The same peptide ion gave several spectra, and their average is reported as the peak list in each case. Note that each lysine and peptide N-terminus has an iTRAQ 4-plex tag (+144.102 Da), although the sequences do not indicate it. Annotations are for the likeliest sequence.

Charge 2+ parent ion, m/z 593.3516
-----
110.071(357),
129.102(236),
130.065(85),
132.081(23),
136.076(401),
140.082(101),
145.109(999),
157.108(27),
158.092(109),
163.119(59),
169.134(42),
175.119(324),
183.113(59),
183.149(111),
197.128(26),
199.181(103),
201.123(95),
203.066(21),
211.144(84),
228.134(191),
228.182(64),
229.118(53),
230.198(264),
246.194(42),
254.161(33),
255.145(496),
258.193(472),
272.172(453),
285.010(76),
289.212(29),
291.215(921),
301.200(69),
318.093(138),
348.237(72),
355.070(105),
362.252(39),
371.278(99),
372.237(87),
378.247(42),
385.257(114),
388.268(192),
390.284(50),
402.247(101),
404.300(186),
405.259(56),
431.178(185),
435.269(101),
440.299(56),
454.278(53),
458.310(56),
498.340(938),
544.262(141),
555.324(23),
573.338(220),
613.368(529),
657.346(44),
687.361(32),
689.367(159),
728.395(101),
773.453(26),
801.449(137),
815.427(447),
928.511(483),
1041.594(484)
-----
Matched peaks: cleaved tag = 145.11, y4+ = 498.34, y5+ = 613.37, y2-NH3+ = 255.15, y8+ = 928.51, b1+ = 258.19, y2+ = 272.17, y7+ = 815.43, y1+ = 175.12, a1+ = 230.20, b4+ = 573.34, internal ISDD = 431.18, internal SDD = 318.09, b6+ = 801.45, y3+ = 385.26, internal IP-CO = 183.15, y1-NH3+ = 158.09, y6+ = 728.40, b2+ = 371.28, internal IS = 201.12, internal IP = 211.14, internal IS-H2O = 183.11, b3-H2O+ = 440.30, b3+ = 458.31, internal DI = 229.12, y2-H2O+ = 254.16, y1-H2O+ = 157.11, a6+ = 773.45, b4-H2O+ = 555.32, internal SD = 203.07
Top candidate: LISDDIIPR
Posterior probability: 99%
Also possible: nothing close
Calculated mass: 1184.6887 Da

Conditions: The sample analysed here came from Plasmodium falciparum. Dissociation method: HCD.